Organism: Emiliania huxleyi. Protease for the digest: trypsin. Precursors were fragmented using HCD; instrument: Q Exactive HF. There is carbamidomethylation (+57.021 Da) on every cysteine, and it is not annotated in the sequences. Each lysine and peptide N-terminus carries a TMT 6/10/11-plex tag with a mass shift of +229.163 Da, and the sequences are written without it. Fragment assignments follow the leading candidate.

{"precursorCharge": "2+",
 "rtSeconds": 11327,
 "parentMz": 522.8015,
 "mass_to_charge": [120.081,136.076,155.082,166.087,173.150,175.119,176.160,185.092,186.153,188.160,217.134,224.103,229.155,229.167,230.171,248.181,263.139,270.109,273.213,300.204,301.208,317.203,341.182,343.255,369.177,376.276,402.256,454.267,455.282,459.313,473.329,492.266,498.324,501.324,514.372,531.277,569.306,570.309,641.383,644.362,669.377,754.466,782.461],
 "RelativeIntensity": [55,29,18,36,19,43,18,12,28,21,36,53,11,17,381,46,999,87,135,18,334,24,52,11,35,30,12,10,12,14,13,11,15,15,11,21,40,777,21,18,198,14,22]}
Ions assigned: 166.087 = y1 +F, 263.139 = y2 +P, 301.208 = b1 +A, 455.282 = b3 +PG, 570.309 = b4 +D, 669.377 = b5 +V, 782.461 = b6 +I, 273.213 = a1, 641.383 = a5, 754.466 = a6, 155.082 = int(PG), 270.109 = int(PGD), 369.177 = int(PGDV), 120.081 = Imm-F, 230.171 = intact tag
Shortlist:
1. APGDVIPF | secure, 98%
Monoisotopic mass: 1043.5854 Da; Mass error: +2.9 ppm; Explained intensity: 83%; Bonds covered: 6 of 7; Neutral mass: 1043.588 Da